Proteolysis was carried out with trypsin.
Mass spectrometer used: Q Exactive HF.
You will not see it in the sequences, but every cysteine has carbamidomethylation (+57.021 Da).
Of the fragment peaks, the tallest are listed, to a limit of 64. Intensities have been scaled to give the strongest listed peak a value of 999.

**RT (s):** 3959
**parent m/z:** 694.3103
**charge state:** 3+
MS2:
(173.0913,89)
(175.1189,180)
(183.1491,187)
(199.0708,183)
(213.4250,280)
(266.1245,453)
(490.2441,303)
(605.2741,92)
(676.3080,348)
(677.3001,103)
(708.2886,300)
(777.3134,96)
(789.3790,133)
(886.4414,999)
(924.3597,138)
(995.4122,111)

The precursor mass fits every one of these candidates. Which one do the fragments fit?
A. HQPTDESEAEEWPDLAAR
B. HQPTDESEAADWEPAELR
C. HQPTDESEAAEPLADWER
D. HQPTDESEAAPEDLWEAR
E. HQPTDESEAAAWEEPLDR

C
Ion matches (b and y): 5 for A, 5 for B, 10 for C, 6 for D and 5 for E.

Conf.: almost certain, 99%
Peak labels:
  175.1189 y1
  266.1245 b2
  490.2441 y3
  605.2741 y4
  676.3080 y5
  708.2886 b6
  777.3134 b7-H2O
  789.3790 y6
  886.4414 y7
  924.3597 b8
  995.4122 b9